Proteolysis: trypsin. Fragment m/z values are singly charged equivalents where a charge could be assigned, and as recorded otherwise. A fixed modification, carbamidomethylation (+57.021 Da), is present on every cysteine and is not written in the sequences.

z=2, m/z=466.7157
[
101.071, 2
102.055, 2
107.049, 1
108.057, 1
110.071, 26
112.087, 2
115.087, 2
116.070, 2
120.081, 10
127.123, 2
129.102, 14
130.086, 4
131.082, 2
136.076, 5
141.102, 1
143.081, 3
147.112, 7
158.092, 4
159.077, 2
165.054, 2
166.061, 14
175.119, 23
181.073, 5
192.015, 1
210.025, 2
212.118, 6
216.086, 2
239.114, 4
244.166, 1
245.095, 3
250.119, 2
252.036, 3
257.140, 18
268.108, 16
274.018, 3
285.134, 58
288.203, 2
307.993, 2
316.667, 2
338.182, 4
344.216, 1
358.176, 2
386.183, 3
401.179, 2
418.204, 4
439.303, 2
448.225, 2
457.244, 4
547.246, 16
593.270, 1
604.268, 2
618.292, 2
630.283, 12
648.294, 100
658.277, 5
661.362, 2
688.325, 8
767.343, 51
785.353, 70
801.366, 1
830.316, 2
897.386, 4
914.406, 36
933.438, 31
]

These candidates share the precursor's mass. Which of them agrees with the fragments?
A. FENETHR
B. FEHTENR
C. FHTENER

C, namely FHTENER. Matched ions (b and y): 2 for A, 3 for B and 7 for C.

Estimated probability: 0.99
Annotation: 102.055 -> immonium E; 110.071 -> immonium H; 112.087 -> immonium R-NH3; 120.081 -> immonium F; 158.092 -> y1-NH3; 175.119 -> y1; 239.114 -> internal-HT; 257.140 -> a2; 285.134 -> b2; 386.183 -> b3; 401.179 -> y3-NH3; 418.204 -> y3; 547.246 -> y4; 630.283 -> y5-H2O; 648.294 -> y5; 767.343 -> y6-H2O; 785.353 -> y6